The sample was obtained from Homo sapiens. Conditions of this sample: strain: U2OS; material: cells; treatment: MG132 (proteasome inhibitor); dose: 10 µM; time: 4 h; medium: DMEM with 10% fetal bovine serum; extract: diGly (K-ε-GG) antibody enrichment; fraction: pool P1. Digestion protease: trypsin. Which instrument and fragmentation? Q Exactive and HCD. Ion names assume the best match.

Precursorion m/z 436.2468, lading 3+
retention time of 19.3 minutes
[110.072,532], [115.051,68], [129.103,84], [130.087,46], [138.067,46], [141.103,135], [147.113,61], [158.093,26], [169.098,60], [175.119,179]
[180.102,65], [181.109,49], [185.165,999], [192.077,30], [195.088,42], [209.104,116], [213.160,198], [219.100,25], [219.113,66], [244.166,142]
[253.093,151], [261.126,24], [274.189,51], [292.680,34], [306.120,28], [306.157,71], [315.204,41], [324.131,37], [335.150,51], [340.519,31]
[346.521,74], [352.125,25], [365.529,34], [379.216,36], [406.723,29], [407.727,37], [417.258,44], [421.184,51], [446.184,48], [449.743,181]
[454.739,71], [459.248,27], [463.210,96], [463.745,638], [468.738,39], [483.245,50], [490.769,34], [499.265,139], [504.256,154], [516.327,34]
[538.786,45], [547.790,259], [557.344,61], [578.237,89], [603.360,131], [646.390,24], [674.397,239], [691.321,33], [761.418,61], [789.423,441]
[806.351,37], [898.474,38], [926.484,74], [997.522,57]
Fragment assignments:
mz,ion
175.119,y1
274.189,y2
516.327,y3
603.360,y4
674.397,y5
789.423,y6
926.484,y7
463.745,y7++
997.522,y8
499.265,y8++
547.790,y9++
365.529,y9+++
213.160,b2
158.093,y1-NH3
454.739,y7-H2O++
538.786,y9-H2O++
185.165,a2
141.103,internal-PA-CO
169.098,internal-PA
181.109,internal-AH-CO
209.104,internal-AH
253.093,internal-HD
306.157,internal-PAH
324.131,internal-AHD
421.184,internal-PAHD
110.072,H immonium
Best hit: VLPAHDASK(gg)VR (99%)
PTMs: a diglycine remnant of ubiquitin on K9
Molecular formula: C56H95N19O17
Mass error: +2.5 ppm
Bonds covered: 9 of 10
Organism: Homo sapiens
Observed mass: 1305.719 Da
Order taken from the database: V1-L2